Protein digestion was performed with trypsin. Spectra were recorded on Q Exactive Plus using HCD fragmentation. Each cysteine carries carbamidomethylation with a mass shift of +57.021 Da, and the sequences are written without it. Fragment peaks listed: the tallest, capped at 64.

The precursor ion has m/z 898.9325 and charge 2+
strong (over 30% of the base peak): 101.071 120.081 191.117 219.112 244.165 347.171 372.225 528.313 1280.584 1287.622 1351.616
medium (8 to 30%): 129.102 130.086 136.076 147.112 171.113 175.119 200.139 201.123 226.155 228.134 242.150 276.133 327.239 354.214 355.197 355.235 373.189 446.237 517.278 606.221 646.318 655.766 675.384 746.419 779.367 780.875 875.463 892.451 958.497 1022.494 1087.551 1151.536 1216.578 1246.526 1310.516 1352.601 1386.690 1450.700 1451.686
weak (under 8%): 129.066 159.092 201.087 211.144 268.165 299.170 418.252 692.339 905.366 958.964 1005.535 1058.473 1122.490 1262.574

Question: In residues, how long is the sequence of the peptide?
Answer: It contains 16 residues.

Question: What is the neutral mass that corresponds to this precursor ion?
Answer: Applying (m/z − 1.00728) × 2 yields 1795.850 Da.

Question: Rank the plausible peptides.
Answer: AFQVAEEM(+15.99)EAFGVQPK
Confidence: near certain
Other candidates: none close

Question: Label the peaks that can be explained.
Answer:
147.112 y1
244.165 y2
372.225 y3
528.313 y5
675.384 y6
746.419 y7
875.463 y8
1022.494 y9
1151.536 y10
1280.584 y11
1351.616 y12
1450.700 y13
219.112 b2
347.171 b3
446.237 b4
517.278 b5
646.318 b6
129.102 y1-18
130.086 y1-17
226.155 y2-18
354.214 y3-18
355.197 y3-17
958.497 y9-64
1216.578 y11-64
1262.574 y11-18
1287.622 y12-64
1386.690 y13-64
780.875 y14-18^2
905.366 b8-17
1058.473 b10-64
191.117 a2
171.113 int(VA)
200.139 int(QV-28)
201.087 int(AE)
228.134 int(QV)
276.133 int(FQ)
299.170 int(QVA)
101.071 imm(Q)
120.081 imm(F)

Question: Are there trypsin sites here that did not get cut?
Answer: None.

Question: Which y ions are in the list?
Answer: y1, y2, y3, y5, y6, y7, y8, y9, y10, y11, y12 and y13.

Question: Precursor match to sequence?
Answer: With a calculated m/z of 898.9298, the error comes to +3.0 ppm.

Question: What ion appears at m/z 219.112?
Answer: m/z 219.112 is assigned as b2, that is, the first 2 residues (AF), charge 1+.